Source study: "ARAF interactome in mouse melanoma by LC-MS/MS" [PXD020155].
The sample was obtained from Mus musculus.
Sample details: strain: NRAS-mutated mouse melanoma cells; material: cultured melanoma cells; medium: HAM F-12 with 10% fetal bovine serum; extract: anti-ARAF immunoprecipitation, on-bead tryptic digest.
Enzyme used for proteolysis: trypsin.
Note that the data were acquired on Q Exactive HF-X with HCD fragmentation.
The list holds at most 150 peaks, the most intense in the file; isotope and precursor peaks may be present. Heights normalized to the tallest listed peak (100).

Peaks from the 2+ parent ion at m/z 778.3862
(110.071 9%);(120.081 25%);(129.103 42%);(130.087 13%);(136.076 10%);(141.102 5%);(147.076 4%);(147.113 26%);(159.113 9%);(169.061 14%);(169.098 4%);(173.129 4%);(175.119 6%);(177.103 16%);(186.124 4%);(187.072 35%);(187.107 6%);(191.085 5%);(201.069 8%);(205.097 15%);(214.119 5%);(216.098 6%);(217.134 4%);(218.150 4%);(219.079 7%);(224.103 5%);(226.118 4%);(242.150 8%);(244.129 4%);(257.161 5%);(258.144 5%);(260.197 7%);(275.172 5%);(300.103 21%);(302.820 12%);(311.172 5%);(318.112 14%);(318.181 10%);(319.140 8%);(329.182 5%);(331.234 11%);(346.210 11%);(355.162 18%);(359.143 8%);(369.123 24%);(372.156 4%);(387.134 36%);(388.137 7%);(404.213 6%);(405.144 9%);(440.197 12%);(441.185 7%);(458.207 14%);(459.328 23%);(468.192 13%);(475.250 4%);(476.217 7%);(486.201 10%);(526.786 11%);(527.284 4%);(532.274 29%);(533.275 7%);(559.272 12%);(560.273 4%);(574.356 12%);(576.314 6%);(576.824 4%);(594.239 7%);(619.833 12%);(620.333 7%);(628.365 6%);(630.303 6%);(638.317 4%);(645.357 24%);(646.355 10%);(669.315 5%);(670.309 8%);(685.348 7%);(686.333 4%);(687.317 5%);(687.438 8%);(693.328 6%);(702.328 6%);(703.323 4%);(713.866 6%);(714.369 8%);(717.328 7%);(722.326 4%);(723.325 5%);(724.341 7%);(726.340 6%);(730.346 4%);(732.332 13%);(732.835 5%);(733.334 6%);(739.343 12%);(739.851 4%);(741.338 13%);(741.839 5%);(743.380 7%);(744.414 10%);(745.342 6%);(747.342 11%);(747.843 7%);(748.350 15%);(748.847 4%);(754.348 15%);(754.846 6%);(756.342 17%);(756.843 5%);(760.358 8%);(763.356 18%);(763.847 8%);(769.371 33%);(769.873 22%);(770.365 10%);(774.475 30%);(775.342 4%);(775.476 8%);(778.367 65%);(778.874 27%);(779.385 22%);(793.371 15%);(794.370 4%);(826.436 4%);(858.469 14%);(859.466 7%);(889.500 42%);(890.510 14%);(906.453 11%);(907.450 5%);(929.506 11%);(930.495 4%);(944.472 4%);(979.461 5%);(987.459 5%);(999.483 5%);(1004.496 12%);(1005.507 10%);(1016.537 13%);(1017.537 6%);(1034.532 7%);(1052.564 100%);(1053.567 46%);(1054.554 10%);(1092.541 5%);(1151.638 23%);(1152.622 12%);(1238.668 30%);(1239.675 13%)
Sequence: EGMSVYDSLDKALK
How sure: firm, 99%
Alternative assignments: none close
PTMs: none
Monoisotopic mass: 1554.7600 Da
Intensity explained: 41%
Bond coverage: 13 of 13
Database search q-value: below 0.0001
Protein match: Serine/threonine-protein kinase A-Raf (Araf, P04627)
Species: Mus musculus
Neutral mass: 1554.758 Da
Order not fixed by the main ion series: none
Annotation: y1-H2O 129.103; y1-NH3 130.087; Imm-Y 136.076; y1 147.113; SV-CO internal 159.113; b2-H2O 169.061; SV-H2O internal 169.098; b2 187.072; SV internal 187.107; MS-CO internal 191.085; MS-H2O internal 201.069; MS internal 219.079; DK internal 244.129; y2 260.197; b3-H2O 300.103; b3 318.112; y3 331.234; b4-H2O 387.134; b4-H2O M+1 388.137; b4 405.144; y4 459.328; b5-H2O 486.201; y9(2+) 526.786; y9(2+) M+1 527.284; y5 574.356; y10(2+) 576.314; y11(2+) 619.833; y11(2+) M+1 620.333; y12(2+) 685.348; y6 687.438; y13(2+) 713.866; y13(2+) M+1 714.369; y7 774.475; y7 M+1 775.476; y8 889.500; y8 M+1 890.510; y9 1052.564; y9 M+1 1053.567; y10 1151.638; y11 1238.668; y11 M+1 1239.675